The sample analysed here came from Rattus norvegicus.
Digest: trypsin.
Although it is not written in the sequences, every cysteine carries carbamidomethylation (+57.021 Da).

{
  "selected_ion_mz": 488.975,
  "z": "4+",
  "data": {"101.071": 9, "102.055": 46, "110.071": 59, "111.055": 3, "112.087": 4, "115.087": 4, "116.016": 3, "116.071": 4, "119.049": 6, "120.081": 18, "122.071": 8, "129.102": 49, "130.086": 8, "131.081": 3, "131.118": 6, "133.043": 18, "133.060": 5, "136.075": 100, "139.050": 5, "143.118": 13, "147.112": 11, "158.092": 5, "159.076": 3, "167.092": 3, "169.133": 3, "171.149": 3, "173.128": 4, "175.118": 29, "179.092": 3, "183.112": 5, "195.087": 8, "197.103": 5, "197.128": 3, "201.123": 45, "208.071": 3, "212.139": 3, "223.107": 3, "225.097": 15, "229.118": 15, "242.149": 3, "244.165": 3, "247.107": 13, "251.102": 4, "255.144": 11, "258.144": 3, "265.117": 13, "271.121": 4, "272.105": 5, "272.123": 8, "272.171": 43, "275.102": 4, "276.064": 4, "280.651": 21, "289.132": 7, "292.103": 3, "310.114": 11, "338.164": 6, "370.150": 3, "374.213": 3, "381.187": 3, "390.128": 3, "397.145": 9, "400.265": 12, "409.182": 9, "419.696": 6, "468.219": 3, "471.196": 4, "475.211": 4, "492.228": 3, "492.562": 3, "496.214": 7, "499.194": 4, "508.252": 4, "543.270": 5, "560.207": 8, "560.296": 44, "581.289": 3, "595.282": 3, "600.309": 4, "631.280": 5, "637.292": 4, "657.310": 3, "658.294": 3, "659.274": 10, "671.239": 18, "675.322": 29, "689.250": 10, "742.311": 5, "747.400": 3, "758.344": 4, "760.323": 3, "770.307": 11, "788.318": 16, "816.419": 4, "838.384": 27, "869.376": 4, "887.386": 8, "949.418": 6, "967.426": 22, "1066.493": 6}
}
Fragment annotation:
| m/z | ion |
|---|---|
| 102.06 | Imm-E |
| 110.07 | Imm-H |
| 112.09 | Imm-R-NH3 |
| 133.04 | Imm-C(cam) |
| 136.08 | Imm-Y |
| 158.09 | y1-NH3 |
| 167.09 | int(HG-CO) |
| 175.12 | y1 |
| 195.09 | int(HG) |
| 197.10 | int(SH-CO) |
| 201.12 | a2 |
| 223.11 | int(YS-CO) |
| 225.10 | int(SH) |
| 229.12 | b2 |
| 251.10 | int(YS) |
| 255.14 | y2-NH3 |
| 272.12 | int(GDV) |
| 272.17 | y2 |
| 276.06 | int(DC) |
| 280.65 | y4(2+) |
| 289.13 | int(CK) |
| 310.11 | int(HGD) |
| 338.16 | y5(2+) |
| 397.15 | int(SHGD) |
| 400.27 | y3 |
| 409.18 | int(HGDV) |
| 419.70 | y6(2+) |
| 475.21 | y7-H2O(2+) |
| 492.23 | y12(3+) |
| 492.56 | y12(3+)+i |
| 543.27 | y4-NH3 |
| 560.30 | y4 |
| 657.31 | y5-H2O |
| 658.29 | y5-NH3 |
| 675.32 | y5 |
| 760.32 | a7 |
| 770.31 | b7-H2O |
| 788.32 | b7 |
| 838.38 | y6 |
| 869.38 | b8-H2O |
| 887.39 | b8 |
| 949.42 | y7-H2O |
| 967.43 | y7 |
| 1066.49 | y8 |
Leading candidate: VEYSHGDVVEYDCKPR (0.99)
Share of listed intensity explained: 67%
From protein: Complement factor H (Cfh, Q91YB6)
Location: 646-661
Species: Rattus norvegicus
Residues whose order the peaks leave open: V1-E2, Y3-S4, H5-D7